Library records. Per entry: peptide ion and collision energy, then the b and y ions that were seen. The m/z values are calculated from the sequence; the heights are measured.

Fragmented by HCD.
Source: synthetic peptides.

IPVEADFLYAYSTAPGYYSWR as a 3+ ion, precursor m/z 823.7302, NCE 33
175.119, 13 y1; 211.144, 2 b2; 439.255, 3 b4; 448.230, 5 y3; 464.719, 17 y7++; 611.294, 7 y4; 625.319, 4 b6; 772.388, 17 b7
774.357, 3 y5; 831.378, 13 y6; 885.472, 31 b8; 928.431, 100 y7; 999.468, 15 y8; 1048.535, 16 b9; 1100.516, 11 y9; 1119.572, 11 b10
1187.548, 11 y10; 1350.611, 4 y11

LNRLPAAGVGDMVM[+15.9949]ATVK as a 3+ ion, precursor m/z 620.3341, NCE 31
147.113, 87 y1; 228.134, 22 b2; 297.690, 4 b5++; 332.689, 8 y6++; 347.229, 18 y3; 368.727, 3 b7++; 384.235, 25 b3; 397.238, 63 b8++
398.209, 12 y7++; 418.266, 13 y4; 446.772, 8 b9++; 497.319, 14 b4; 532.796, 1 b11++; 565.301, 54 y5; 594.372, 1 b5; 633.315, 10 y13++
664.370, 37 y6; 736.446, 22 b7; 793.468, 100 b8; 816.434, 1 y16++; 856.945, 2 b17++; 873.456, 8 y17++; 892.536, 15 b9; 910.437, 30 y8
967.459, 65 y9; 1064.585, 16 b11; 1066.527, 2 y10; 1123.549, 7 y11; 1195.625, 1 b12

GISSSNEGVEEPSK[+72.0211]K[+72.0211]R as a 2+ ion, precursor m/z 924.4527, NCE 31
171.113, 11 b2; 175.119, 33 y1; 258.145, 11 b3; 345.177, 1 b4; 375.235, 13 y2; 432.209, 2 b5; 546.252, 4 b6; 575.351, 6 y3
759.436, 100 y5; 831.384, 7 b9; 888.479, 41 y6; 1017.521, 56 y7; 1089.469, 5 b11; 1116.589, 16 y8; 1173.611, 46 y9; 1302.654, 13 y10
1416.697, 7 y11; 1503.729, 6 y12; 1590.761, 3 y13

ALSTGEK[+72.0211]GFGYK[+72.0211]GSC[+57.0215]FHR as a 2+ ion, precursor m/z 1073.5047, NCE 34
175.119, 100 y1; 185.128, 37 b2; 272.160, 10 b3; 312.178, 17 y2; 459.246, 15 y3; 559.272, 11 b6; 763.330, 17 y6; 1183.531, 26 y9
1387.621, 55 y11

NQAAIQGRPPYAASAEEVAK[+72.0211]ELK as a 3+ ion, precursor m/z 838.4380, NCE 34
147.113, 22 y1; 243.109, 100 b2; 260.197, 31 y2; 314.146, 80 b3; 385.183, 40 b4; 389.239, 18 y3; 498.267, 6 b5; 589.356, 23 y4
660.393, 34 y5; 713.365, 4 b14++; 759.461, 14 y6; 837.933, 12 y15++; 839.448, 26 b8; 888.504, 13 y7; 944.494, 35 y17++; 1008.523, 37 y18++
1017.546, 12 y8; 1065.066, 37 y19++; 1088.583, 14 y9; 1100.584, 49 y20++; 1136.103, 64 y21++; 1175.615, 14 y10; 1246.652, 12 y11; 1317.690, 7 y12
1674.859, 13 y15

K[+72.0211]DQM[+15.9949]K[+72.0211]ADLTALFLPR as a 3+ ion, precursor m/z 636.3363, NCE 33
175.119, 58 y1; 272.172, 21 y2; 316.150, 13 b2; 385.256, 32 y3; 396.184, 31 b5++; 431.702, 8 b6++; 444.209, 10 b3; 489.216, 29 b7++
532.324, 100 y4; 591.244, 36 b4; 596.282, 13 b9++; 645.408, 85 y5; 716.445, 77 y6; 791.360, 18 b5; 817.493, 70 y7; 862.398, 24 b6
930.577, 7 y8; 977.424, 55 b7; 1045.604, 16 y9

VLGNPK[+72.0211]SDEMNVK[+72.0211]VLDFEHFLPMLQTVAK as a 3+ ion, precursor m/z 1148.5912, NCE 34
147.113, 16 y1; 213.160, 59 b2; 218.150, 27 y2; 270.181, 57 b3; 317.218, 15 y3; 384.224, 21 b4; 418.266, 23 y4; 481.277, 5 b5
546.325, 10 y5; 642.860, 6 y11++; 659.409, 13 y6; 681.393, 6 b6; 780.916, 7 y13++; 790.449, 4 y7; 887.502, 100 y8; 944.505, 4 y16++
1000.586, 32 y9; 1044.564, 13 y17++; 1147.654, 23 y10; 1151.119, 6 y19++; 1216.639, 5 y20++; 1281.161, 4 y21++; 1284.713, 21 y11; 1338.674, 8 y22++
1356.646, 4 b12; 1382.190, 14 y23++; 1413.756, 6 y12; 1530.775, 12 y25++; 1560.824, 11 y13; 1675.851, 15 y14; 1788.935, 17 y15; 1888.004, 8 y16

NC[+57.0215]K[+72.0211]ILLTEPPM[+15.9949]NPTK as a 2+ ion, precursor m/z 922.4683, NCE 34
147.113, 14 y1; 345.213, 9 y3; 800.397, 100 y7; 1030.487, 11 y9; 1143.571, 19 y10; 1256.656, 13 y11; 1369.740, 8 y12

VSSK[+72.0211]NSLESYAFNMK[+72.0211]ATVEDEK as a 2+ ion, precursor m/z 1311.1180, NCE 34
147.113, 22 y1; 187.108, 16 b2; 276.155, 51 y2; 391.182, 52 y3; 474.256, 6 b4; 520.225, 70 y4; 588.299, 11 b5; 619.293, 57 y5
675.331, 10 b6; 720.341, 96 y6; 791.378, 100 y7; 917.457, 7 b8; 991.494, 53 y8; 1004.490, 3 b9; 1122.535, 36 y9; 1167.553, 4 b10
1236.578, 27 y10; 1238.590, 6 b11; 1383.646, 24 y11; 1385.658, 9 b12; 1454.683, 27 y12; 1499.701, 4 b13; 1617.746, 8 y13; 1704.779, 16 y14
1833.821, 7 y15

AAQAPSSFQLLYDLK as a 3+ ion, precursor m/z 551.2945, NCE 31
136.074, 18 immonium Y; 143.081, 52 b2; 147.113, 44 y1; 260.197, 100 y2; 269.647, 1 y4++; 271.140, 86 b3; 326.189, 6 y5++; 342.177, 58 b4
375.224, 39 y3; 382.731, 1 y6++; 439.230, 9 b5; 446.761, 2 y7++; 526.262, 4 b6; 538.287, 92 y4; 607.327, 1 y10++; 613.294, 28 b7
651.371, 93 y5; 655.853, 13 y11++; 691.372, 4 y12++; 760.362, 14 b8; 764.455, 90 y6; 888.421, 20 b9; 892.514, 25 y7; 1001.505, 11 b10
1039.582, 10 y8; 1114.589, 1 b11; 1126.614, 12 y9; 1213.646, 12 y10; 1310.699, 2 y11; 1381.736, 1 y12; 1392.679, 1 b13

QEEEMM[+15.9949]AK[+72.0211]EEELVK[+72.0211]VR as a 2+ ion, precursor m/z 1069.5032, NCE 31
175.119, 100 y1; 258.108, 29 b2; 274.187, 38 y2; 474.303, 93 y3; 516.194, 31 b4; 533.215, 4 b8++; 573.372, 33 y4; 637.354, 4 y9++
647.234, 6 b5; 686.456, 25 y5; 746.390, 14 y11++; 794.270, 7 b6; 815.499, 18 y6; 865.307, 20 b7; 944.541, 43 y7; 1073.584, 70 y8
1194.465, 2 b9; 1273.700, 57 y9; 1344.737, 73 y10; 1491.772, 24 y11; 1565.635, 3 b12; 1622.813, 4 y12

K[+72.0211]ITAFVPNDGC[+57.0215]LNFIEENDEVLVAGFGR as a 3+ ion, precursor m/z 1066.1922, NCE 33
175.119, 100 y1; 232.140, 61 y2; 314.207, 64 b2; 379.209, 31 y3; 436.230, 93 y4; 507.267, 92 y5; 606.336, 52 y6; 719.420, 44 y7
732.429, 50 b6; 1190.044, 40 b20++; 1305.643, 58 y12; 1434.686, 63 y13